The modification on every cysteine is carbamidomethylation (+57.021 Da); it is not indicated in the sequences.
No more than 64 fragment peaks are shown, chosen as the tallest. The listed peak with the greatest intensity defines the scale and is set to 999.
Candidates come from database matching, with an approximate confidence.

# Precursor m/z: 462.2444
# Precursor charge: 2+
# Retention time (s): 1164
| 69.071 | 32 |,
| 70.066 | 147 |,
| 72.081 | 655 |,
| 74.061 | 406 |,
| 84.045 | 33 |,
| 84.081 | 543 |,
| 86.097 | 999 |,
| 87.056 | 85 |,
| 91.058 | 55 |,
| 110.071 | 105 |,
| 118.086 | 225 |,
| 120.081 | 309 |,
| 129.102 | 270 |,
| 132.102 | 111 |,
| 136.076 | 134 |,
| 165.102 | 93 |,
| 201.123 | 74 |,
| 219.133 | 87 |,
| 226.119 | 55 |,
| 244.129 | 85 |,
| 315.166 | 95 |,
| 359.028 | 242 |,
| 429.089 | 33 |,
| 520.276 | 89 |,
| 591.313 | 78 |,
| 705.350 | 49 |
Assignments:
| m/z | ion |
|---|---|
| 72.081 | imm. V |
| 74.061 | imm. T |
| 84.081 | imm. K-NH3 |
| 86.097 | imm. L/I |
| 87.056 | imm. N |
| 118.086 | y1 |
| 136.076 | imm. Y |
| 201.123 | y2-H2O |
| 219.133 | y2 |
| 226.119 | b2-H2O |
| 244.129 | b2 |
| 315.166 | y3-H2O |
| 520.276 | b4 |
| 591.313 | b5 |
| 705.350 | b6 |
Matches: {"KDLYANTV": "99%"}
Chemical formula: C41H66N10O14
Mass error: -1.9 ppm
Explained intensity: 72%
Cleavages seen: 5 of 7
Cleavage: one end was not made by the enzyme
Residues whose order the peaks leave open: K1-D2, L3-Y4

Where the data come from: The analysed material came from Homo sapiens. Quantitative label-free proteomics of neutrophil extracellular trap (NET) proteins released by ultra-pure neutrophils stimulated with PMA (NOX2-dependent) or the calcium ionophore A23187 (NOX2-independent) for 4 h. These runs hold NETs from three healthy donors, each stimulated with both agonists; the wider study also compares rheumatoid arthritis and lupus neutrophils. Sample conditions: material: neutrophil extracellular trap proteins (nuclease-released); treatment: PMA (phorbol 12-myristate 13-acetate); dose: 50 nM; time: 4 h stimulation; medium: RPMI 1640 with 2% human AB serum. enzyme=trypsin. Mass spectrometer used: Q Exactive.